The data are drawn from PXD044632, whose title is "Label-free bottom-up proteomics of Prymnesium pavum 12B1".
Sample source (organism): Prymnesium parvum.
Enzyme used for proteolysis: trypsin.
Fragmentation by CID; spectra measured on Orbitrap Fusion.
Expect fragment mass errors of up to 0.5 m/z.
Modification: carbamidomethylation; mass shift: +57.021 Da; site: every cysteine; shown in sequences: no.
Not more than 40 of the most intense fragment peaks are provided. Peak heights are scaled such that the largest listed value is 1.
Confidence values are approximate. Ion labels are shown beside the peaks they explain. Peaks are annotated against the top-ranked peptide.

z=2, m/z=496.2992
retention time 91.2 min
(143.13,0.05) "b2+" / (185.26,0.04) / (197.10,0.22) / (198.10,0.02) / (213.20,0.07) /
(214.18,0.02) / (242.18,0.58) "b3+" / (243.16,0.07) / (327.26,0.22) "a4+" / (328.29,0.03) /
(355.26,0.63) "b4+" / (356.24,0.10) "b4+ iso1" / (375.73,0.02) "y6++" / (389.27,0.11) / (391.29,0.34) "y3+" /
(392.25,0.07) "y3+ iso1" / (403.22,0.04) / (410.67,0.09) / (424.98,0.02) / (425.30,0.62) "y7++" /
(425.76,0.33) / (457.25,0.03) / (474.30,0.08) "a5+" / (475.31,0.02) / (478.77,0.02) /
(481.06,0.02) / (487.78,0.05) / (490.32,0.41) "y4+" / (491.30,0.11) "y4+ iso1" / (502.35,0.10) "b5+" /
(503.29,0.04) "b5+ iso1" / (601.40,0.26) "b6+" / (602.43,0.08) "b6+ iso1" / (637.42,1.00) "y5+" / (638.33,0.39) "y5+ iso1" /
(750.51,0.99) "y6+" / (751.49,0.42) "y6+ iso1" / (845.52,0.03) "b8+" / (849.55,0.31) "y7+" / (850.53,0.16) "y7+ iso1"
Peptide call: AAVIFVPFK
ID confidence: near certain, 99%
Modified residues: none
Calculated mass: 990.5902 Da
Intensity explained: 85%
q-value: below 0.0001
Taxon: Prymnesium parvum
Order not fixed by the main ion series: P7-F8